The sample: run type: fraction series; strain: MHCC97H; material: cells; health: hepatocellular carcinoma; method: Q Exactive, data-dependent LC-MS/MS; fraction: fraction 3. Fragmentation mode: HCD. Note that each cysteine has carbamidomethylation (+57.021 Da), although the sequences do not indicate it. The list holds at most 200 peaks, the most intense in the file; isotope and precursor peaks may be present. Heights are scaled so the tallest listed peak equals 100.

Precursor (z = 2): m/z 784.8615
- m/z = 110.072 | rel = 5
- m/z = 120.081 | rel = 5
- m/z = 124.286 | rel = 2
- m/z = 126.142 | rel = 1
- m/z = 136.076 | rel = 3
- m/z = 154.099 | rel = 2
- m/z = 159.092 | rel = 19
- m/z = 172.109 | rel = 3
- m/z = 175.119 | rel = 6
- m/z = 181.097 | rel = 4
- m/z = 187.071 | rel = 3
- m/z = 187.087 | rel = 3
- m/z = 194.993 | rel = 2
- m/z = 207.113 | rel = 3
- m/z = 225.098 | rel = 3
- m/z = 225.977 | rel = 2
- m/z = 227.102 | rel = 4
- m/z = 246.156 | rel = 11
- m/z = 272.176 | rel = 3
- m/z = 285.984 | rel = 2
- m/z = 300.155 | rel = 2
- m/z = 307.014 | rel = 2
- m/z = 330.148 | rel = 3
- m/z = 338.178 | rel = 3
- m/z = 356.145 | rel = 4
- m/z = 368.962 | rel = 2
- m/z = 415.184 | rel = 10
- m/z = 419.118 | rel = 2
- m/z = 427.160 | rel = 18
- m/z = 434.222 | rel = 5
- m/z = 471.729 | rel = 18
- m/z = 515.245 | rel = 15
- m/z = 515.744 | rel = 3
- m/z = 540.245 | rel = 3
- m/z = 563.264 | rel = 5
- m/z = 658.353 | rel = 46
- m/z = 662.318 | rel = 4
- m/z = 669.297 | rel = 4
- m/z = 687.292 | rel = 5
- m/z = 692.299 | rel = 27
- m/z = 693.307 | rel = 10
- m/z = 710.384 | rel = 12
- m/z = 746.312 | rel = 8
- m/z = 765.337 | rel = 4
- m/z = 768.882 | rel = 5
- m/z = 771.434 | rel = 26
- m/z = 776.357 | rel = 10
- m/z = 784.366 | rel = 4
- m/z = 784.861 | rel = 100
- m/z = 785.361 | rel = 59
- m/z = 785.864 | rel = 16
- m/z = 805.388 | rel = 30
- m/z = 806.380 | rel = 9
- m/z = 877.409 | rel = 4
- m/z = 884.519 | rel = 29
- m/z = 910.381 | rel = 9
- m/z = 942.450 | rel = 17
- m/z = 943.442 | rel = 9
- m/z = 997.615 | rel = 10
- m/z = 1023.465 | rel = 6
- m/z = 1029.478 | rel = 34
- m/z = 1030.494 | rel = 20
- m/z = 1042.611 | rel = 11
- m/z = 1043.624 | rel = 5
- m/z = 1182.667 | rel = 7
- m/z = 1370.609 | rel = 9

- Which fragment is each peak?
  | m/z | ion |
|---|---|
| 175.119 | y1 +R |
| 434.222 | y3 +CV |
| 563.264 | y4 +E |
| 692.299 | y5 +E |
| 805.388 | y6 +I |
| 942.450 | y7 +H |
| 471.729 | y7++ |
| 1029.478 | y8 +S |
| 515.245 | y8++ |
| 427.160 | b3 +[Gln->pyro-Glu]-QEW |
| 540.245 | b4 +I |
| 877.409 | b7 +SHI |
| 746.312 | b6-H2O |
| 776.357 | prec-NH3++ |
| 784.861 | prec++ |
| 225.098 | internal SH |
| 110.072 | imm H |
| 159.092 | imm W |
| 515.744 | y8++ isotope |
| 693.307 | y5 isotope |
| 785.361 | prec++ isotope |
| 785.864 | prec++ 2nd isotope |

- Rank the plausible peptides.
  [Gln->pyro-Glu]-QEWISHIEECVR (99%)